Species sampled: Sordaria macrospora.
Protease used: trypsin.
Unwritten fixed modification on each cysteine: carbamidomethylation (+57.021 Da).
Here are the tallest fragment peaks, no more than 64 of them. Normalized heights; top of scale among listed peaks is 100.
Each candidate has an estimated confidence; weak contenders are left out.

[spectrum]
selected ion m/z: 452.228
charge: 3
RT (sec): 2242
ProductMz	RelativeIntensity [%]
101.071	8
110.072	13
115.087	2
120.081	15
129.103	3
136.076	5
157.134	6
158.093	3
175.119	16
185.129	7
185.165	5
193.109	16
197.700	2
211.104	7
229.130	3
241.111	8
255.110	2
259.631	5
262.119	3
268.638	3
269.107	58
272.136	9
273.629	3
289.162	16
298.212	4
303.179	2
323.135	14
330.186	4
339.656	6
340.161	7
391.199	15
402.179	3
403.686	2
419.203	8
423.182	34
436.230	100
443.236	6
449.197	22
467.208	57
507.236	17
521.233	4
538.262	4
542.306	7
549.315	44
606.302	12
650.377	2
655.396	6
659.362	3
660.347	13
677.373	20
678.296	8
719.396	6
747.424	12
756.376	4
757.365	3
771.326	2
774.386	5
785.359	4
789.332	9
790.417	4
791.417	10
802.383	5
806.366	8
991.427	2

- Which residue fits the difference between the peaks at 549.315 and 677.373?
  Between the peaks lies a gap of 128.058, matching glutamine (Q), for which the residue mass is 128.059.

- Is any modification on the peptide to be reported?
  No, none to report.

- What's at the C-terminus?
  Arginine, symbol R.

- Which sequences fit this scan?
  HMPTPNQLFNR
How sure: confident, 99%
Lower-ranked matches: none found

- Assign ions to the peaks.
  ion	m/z
y3	436.230
b2	269.107
b4	467.208
y4	549.315
b4-H2O	449.197
y5	677.373
y1	175.119
y2	289.162
immonium F	120.081
immonium H	110.072
y5-NH3	660.347
y6	791.417
y2-NH3	272.136
b7-NH3	789.332
immonium Q	101.071
a2	241.111
b7	806.366
y3-NH3	419.203
internal-PNQ	340.161
b6²⁺	339.656
y6-NH3	774.386
internal-PTPNQ	538.262
b5-H2O²⁺	273.629
internal-FN	262.119
y1-NH3	158.093
b7²⁺	403.686

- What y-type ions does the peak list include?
  y1, y2, y3, y4, y5 and y6.

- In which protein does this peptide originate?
  Malate synthase (SMACR_05223, A0A8S8ZTF3), residues 385 to 395.